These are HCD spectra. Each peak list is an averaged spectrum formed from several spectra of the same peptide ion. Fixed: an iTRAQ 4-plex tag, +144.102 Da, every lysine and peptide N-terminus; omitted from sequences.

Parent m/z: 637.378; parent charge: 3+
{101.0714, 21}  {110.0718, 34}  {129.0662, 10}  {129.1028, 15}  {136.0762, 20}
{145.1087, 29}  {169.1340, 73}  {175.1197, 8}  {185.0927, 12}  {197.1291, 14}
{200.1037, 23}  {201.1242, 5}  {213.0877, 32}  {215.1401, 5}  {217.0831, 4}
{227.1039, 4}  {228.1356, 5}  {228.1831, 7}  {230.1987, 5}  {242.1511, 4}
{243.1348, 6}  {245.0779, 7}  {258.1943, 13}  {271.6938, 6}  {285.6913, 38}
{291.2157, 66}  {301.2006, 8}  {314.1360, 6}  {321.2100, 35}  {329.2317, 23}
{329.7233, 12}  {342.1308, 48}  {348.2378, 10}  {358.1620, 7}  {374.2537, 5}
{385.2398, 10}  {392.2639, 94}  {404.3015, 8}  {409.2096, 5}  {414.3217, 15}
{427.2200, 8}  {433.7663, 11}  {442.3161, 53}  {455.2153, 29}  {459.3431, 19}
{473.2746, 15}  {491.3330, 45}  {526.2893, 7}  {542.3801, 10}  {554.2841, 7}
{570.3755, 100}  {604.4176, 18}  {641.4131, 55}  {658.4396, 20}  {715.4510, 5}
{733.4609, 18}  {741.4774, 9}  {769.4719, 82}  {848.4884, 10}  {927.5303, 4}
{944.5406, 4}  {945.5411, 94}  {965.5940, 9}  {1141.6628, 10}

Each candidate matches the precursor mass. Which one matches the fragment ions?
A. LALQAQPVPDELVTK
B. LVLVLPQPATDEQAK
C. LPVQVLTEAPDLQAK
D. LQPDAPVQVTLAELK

Option A, LALQAQPVPDELVTK. Number of matched b and y ions: 16 for A, 2 for B, 2 for C and 3 for D.

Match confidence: 0.99
Fragment ions: 291.2157 is y1, 392.2639 is y2, 491.3330 is y3, 604.4176 is y4, 733.4609 is y5, 848.4884 is y6, 945.5411 is y7, 473.2746 is y7^2+, 1141.6628 is y9, 258.1943 is b1, 329.2317 is b2, 442.3161 is b3, 570.3755 is b4, 641.4131 is b5, 769.4719 is b6, 965.5940 is b8, 374.2537 is y2-H2O, 715.4510 is y5-H2O, 927.5303 is y7-H2O, 230.1987 is a1, 414.3217 is a3, 542.3801 is a4, 741.4774 is a6, 169.1340 is internal PV-CO, 185.0927 is internal PD-CO, 197.1291 is internal PV, 200.1037 is internal QA, 201.1242 is internal VT, 213.0877 is internal PD, 215.1401 is internal EL-CO, 217.0831 is internal DE-CO, 242.1511 is internal LQ, 243.1348 is internal EL, 245.0779 is internal DE, 342.1308 is internal PDE, 358.1620 is internal DEL, 409.2096 is internal PVPD, 455.2153 is internal PDEL, 554.2841 is internal PDELV, 101.0714 is immonium Q, 145.1087 is intact tag